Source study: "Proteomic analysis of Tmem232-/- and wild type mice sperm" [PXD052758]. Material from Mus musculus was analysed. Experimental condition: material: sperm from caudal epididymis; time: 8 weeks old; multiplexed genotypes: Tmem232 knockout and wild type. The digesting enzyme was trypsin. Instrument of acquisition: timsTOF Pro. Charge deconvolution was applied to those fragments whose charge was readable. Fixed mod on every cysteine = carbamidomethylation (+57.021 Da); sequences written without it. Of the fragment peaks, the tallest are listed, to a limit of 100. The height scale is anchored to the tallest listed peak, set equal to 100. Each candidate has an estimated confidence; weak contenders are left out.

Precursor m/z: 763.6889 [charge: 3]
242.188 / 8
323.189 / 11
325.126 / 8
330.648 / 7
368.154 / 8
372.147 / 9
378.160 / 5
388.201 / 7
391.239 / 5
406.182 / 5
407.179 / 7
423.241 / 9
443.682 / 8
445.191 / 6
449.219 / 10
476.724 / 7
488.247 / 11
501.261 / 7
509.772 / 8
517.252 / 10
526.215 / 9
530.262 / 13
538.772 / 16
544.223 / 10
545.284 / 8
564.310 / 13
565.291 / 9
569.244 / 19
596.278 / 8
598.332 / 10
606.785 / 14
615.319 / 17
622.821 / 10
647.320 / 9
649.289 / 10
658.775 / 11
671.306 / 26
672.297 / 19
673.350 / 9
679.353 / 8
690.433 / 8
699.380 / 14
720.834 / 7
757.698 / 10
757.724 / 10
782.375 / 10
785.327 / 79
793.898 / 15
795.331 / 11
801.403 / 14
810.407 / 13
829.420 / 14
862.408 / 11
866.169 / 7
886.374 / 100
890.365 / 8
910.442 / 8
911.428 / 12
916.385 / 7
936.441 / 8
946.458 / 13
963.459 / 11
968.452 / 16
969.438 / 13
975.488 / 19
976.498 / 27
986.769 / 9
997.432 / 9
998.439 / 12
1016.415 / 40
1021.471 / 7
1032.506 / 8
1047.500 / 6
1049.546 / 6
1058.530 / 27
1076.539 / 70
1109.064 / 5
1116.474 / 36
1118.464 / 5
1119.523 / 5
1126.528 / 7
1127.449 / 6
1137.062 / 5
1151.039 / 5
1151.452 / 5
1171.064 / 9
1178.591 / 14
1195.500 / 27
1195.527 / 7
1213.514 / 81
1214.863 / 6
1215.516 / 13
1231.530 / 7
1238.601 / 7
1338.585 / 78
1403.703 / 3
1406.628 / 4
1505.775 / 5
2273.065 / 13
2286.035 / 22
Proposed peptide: YILAHTEFTPTETDTYACR
Confidence: secure, 99%
Also possible: n/a
Modified residues: only the fixed ones | Molecular formula: C101H149N25O34S | Theoretical neutral mass: 2288.0419 Da | Precursor error: +1.3 ppm | Share of listed intensity explained: 40% | Bond coverage: 9 of 18 | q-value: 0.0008 | Organism: Mus musculus | Measured neutral mass: 2288.045 Da | Termini: one end was not made by the enzyme | Stretches of unproven order: Y1-H5, E7-F8, T11-E12, D14-T15, A17-R19
Marked peaks: y3 at 406.182 | y4 at 569.244 | y6 at 785.327 | y7 at 886.374 | y7^2 at 443.682 | y9 at 1116.474 | y10 at 1213.514 | b5 at 598.332 | b6 at 699.380 | b8 at 975.488 | b8^2 at 488.247 | b9 at 1076.539 | b9^2 at 538.772 | b12 at 1403.703 | y10-H2O at 1195.500 | y17-NH3^2 at 998.439 | b7-H2O at 810.407 | b9-H2O at 1058.530 | parent-H2O^3 at 757.698 | internal-HTE at 368.154 | internal-PTETD at 544.223